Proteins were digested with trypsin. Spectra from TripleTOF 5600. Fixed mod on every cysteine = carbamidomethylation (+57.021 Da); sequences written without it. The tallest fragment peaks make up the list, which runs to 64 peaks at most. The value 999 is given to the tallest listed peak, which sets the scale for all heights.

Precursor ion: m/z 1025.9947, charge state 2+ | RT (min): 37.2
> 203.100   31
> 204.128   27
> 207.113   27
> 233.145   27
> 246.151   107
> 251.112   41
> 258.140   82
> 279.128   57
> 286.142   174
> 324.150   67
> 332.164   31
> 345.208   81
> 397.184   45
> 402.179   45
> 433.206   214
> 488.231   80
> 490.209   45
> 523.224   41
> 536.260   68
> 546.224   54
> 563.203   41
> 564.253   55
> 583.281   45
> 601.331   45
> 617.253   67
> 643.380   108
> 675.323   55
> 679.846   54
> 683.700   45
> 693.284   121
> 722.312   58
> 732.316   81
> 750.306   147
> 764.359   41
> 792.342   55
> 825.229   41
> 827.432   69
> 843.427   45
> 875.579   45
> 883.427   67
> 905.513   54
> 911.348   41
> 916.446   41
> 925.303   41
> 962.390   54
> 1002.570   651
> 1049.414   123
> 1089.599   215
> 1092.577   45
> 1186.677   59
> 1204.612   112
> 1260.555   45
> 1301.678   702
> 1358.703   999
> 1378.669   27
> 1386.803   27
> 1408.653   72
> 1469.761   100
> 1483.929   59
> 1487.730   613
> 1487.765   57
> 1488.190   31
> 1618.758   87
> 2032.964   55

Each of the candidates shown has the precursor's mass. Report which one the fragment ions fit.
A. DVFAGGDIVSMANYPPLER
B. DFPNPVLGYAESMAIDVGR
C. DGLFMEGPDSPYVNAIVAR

DGLFMEGPDSPYVNAIVAR, candidate C. Matches among the b and y ions: 2 for A, 0 for B and 19 for C.

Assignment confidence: 99%
Ion assignments: 246.151 y2, 258.140 a3, 286.142 b3, 433.206 b4, 546.224 b5-H2O, 564.253 b5, 643.380 y6, 679.846 y13(2+), 693.284 b6, 722.312 a7, 732.316 b7-H2O, 750.306 b7, 883.427 y16(2+), 905.513 y8, 962.390 b9, 1002.570 y9, 1049.414 b10, 1089.599 y10, 1204.612 y11, 1301.678 y12, 1358.703 y13, 1469.761 y14-H2O, 1487.765 y14, 1618.758 y15